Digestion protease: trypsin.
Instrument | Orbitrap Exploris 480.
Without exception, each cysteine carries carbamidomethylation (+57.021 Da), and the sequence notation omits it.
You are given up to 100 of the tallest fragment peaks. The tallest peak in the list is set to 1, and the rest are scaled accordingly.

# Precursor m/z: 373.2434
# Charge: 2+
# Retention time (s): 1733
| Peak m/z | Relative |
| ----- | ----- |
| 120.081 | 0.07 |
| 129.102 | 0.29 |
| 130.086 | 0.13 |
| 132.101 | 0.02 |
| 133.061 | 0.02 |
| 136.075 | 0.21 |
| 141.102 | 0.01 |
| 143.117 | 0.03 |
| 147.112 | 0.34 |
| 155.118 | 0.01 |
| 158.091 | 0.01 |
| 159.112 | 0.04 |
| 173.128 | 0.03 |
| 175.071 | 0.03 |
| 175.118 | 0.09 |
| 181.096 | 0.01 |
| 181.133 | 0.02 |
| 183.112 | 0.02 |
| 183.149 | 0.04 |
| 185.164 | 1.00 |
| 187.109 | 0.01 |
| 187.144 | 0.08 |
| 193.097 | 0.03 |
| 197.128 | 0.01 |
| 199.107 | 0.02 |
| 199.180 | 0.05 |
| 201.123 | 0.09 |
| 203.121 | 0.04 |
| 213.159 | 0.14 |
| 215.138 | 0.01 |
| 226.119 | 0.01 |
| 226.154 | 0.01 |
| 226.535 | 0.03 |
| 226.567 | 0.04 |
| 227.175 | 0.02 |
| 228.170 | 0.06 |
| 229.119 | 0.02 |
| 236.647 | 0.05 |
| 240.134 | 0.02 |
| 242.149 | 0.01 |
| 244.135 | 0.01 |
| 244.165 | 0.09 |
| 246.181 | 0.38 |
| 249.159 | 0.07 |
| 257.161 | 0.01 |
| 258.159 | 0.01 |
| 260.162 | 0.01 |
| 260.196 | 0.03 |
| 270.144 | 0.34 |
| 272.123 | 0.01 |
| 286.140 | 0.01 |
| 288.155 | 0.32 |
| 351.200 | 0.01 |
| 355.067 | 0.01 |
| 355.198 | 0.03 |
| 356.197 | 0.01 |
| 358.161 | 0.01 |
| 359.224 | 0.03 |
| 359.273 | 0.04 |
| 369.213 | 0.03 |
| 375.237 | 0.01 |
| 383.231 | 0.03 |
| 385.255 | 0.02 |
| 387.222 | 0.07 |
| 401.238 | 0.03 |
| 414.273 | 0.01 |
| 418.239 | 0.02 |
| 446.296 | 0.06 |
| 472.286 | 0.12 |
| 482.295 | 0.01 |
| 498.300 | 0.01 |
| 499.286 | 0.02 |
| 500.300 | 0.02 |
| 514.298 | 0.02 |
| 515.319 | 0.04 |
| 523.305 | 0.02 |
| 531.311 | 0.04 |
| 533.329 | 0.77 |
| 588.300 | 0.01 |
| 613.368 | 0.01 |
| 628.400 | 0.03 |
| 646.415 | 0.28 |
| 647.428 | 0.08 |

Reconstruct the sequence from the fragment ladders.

Precursor m/z 373.2434 at 2+ works out to 744.472 Da neutral mass.

y ladder as read from the C-terminus, with water plus a proton (19.018) as the base:
y1 147.112: +128.094 = K
y2 246.181: +99.069 = V
y4 446.296: +200.115 = perhaps L/I + S, or T + V (order unknown)
y5 533.329: +87.033 = S
y6 646.415: +113.086 = L/I
Remaining mass between the last y ion and MH+: 99.06 = V

Beginning at a proton (1.007), read the b ions from the N-terminus:
b2 213.159: +212.152 = perhaps L/I + V (order unknown)
b4 387.222: +174.063 = a gap consistent with S + S
(MH+ - H2O) less the final b ion: 340.25 = a stretch of undetermined residues

b 387.222 plus y 446.296 differs from the neutral mass plus two protons by 87.03 = S
b 387.222 plus y 246.181 differs from the neutral mass plus two protons by 113.08 = L/I

The peptide that matches is VISSIVK, with a calculated mass of 744.475 Da. These steps cannot tell L from I.

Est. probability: 0.99
Marked peaks: a2 185.164 | y5 533.329 | y2 246.181 | ISS-H2O internal 270.144 | y1 147.112 | ISS internal 288.155 | y1-H2O 129.102 | y6 646.415 | b2 213.159 | y1-NH3 130.086 | IS internal 201.123 | b4 387.222 | y2-H2O 228.170 | y4 446.296 | y5-H2O 515.319 | ISSI internal 401.238 | IS-CO internal 173.128 | b4-H2O 369.213 | SS internal 175.071 | y6-H2O 628.400 | IS-H2O internal 183.112 | y5-H2O++ 258.159 | b5-H2O 482.295 | y4-NH3++ 215.138